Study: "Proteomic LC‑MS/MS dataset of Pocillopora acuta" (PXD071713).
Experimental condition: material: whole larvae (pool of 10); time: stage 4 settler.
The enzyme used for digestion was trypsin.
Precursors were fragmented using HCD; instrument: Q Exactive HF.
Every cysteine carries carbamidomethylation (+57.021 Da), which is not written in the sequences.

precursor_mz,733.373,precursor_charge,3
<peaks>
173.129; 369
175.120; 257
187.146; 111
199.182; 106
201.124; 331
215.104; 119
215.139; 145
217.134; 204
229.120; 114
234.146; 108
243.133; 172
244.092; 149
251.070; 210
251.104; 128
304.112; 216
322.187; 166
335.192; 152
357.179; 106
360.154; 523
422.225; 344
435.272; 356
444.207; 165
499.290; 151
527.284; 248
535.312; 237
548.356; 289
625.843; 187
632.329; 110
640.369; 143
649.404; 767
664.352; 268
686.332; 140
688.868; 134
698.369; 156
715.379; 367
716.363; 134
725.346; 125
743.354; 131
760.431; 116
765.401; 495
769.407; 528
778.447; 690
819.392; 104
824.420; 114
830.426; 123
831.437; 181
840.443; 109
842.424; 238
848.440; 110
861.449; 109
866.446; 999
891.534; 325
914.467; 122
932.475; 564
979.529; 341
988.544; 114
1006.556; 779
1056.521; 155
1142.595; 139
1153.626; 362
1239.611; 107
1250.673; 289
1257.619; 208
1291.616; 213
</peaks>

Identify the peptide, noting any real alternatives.
SLQDLEGVVDYLTTEISTSK
How sure: almost certain
Close rivals: none

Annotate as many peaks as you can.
[(173.129, "a2"), (201.124, "b2"), (234.146, "y2"), (335.192, "y3"), (357.179, "internal LQD"), (422.225, "y4"), (444.207, "b4"), (535.312, "y5"), (664.352, "y6"), (686.332, "b6"), (725.346, "b7-H2O"), (743.354, "b7"), (765.401, "y7"), (824.420, "b8-H2O"), (842.424, "b8"), (848.440, "y8-H2O"), (866.446, "y8"), (979.529, "y9"), (1056.521, "b10"), (1142.595, "y10"), (1239.611, "y11-H2O"), (1257.619, "y11")]

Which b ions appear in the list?
b2, b4, b6, b7, b8 and b10.